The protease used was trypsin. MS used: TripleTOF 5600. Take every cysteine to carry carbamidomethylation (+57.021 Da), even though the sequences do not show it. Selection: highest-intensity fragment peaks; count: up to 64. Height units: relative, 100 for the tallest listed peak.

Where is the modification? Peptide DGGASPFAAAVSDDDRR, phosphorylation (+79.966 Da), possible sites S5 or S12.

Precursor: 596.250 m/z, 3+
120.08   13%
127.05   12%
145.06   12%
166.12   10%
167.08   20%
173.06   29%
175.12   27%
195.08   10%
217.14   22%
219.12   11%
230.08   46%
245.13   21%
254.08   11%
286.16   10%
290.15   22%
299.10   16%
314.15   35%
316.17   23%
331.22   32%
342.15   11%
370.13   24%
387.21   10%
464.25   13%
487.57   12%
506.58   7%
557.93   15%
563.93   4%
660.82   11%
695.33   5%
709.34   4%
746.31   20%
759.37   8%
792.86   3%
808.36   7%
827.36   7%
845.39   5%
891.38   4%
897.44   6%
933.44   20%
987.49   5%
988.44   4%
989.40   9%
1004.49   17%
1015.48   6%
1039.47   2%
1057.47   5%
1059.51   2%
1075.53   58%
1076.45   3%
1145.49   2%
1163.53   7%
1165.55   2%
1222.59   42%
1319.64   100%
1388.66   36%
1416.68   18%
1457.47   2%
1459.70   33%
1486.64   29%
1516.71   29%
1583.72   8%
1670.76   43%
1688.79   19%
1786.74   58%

The position is S5, as in DGGAS(ph)PFAAAVSDDDRR. What is seen for y(10) at 1075.53, y(11) at 1222.59 and y(12) at 1319.64 fits S5 and does not fit S12.

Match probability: 99%
Labelled peaks: {"immonium F": 120.08, "a(2)": 145.06, "b(2)": 173.06, "y(1)": 175.12, "internal-FA": 219.12, "b(3)": 230.08, "internal-PF": 245.13, "internal-FAA": 290.15, "internal-PFA": 316.17, "y(2)": 331.22, "b(5)-H3PO4": 370.13, "internal-PFAA": 387.21, "y(6)-NH3": 746.31, "y(16)-H2O 2+": 827.36, "y(8)": 933.44, "y(9)": 1004.49, "y(10)": 1075.53, "y(11)": 1222.59, "y(12)": 1319.64, "y(13)-H3PO4": 1388.66, "y(14)-H3PO4": 1459.70, "y(13)": 1486.64, "y(15)-H3PO4": 1516.71, "parent": 1786.74}